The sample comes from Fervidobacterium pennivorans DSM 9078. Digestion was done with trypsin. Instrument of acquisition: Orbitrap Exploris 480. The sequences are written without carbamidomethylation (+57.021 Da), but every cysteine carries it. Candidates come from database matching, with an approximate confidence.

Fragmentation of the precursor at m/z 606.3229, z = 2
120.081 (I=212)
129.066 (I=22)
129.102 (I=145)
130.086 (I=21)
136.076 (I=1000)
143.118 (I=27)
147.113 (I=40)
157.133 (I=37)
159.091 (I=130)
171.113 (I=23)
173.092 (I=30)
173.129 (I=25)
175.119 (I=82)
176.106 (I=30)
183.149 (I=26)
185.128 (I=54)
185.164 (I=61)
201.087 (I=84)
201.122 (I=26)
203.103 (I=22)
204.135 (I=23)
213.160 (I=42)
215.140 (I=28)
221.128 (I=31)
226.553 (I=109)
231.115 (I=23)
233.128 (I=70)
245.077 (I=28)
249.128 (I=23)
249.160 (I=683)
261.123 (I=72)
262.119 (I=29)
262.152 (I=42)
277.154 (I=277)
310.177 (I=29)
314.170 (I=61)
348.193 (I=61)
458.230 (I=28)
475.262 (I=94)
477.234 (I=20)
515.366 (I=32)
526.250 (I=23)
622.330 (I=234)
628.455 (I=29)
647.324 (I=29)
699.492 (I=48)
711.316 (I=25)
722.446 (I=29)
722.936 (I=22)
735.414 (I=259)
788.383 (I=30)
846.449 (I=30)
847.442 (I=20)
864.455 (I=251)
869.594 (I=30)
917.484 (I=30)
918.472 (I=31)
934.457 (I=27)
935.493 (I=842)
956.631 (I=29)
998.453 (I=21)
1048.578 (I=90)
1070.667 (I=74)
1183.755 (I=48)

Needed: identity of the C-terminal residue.
Arginine, R.

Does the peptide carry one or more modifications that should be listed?
No modifications to list.

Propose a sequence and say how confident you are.
YLAELFNVSR (99%)

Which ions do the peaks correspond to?
y1	175.12
y2	262.15
y4	475.26
y5	622.33
y6	735.41
y7	864.46
y8	935.49
y9	1048.58
b2	277.15
b3	348.19
b4	477.23
y4-NH3	458.23
y7-H2O	846.45
y8-H2O	917.48
y8-NH3	918.47
a2	249.16
int LA-CO	157.13
int AE-CO	173.09
int LA	185.13
int AE	201.09
int FN	262.12
int LAE	314.17
imm. F	120.08
imm. Y	136.08

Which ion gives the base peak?
The ion observed at m/z 136.076 is imm. Y. It represents the immonium ion of tyrosine.